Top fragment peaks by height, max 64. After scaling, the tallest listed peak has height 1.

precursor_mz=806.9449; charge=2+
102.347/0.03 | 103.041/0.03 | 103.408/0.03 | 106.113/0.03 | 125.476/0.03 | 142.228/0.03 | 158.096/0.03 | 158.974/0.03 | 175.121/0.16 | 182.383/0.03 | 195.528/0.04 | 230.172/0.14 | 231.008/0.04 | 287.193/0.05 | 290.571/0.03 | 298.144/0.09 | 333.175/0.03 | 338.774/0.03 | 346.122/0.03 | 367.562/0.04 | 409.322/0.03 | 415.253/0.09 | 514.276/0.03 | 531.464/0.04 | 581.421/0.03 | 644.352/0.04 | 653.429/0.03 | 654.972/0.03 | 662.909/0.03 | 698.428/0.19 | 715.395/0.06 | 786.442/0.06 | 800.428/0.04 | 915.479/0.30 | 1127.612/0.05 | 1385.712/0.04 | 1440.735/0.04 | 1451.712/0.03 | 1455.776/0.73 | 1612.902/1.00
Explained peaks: y1 (175.121), y6 (698.428), y11 (1127.612), b1 (287.193), b2 (415.253), b5 (644.352), b6 (715.395), b7 (786.442), b8 (915.479), y1-NH3 (158.096), precursor (1612.902), internal AEP (298.144), cleaved tag (230.172)
Suggested sequence: [TMT6plex]-GQAGTAAEPAELIR
Conf.: 0.99
Mods: a TMT 6/10/11-plex tag on the N-terminus | Share of listed intensity explained: 59% | Cleavages seen: 8 of 13 | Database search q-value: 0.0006 | From protein: Tetratricopeptide repeat protein 9A (Ttc9, Q3V038) | Location: 41-54 | Species: Mus musculus | Precursor neutral mass: 1611.875 Da | Residues the ladder does not order: G4-T5, P9-I13

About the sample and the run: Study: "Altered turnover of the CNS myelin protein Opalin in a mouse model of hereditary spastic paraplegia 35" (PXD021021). This sample is of Mus musculus origin. Conditions of this sample: material: brain myelin; mixed conditions: wild type and FA2H knockout at 6, 13 and 17 months. The sample was digested using trypsin. The spectra were recorded on LTQ Orbitrap Velos. Fragment peaks have been charge-reduced to 1+ wherever their charge could be determined.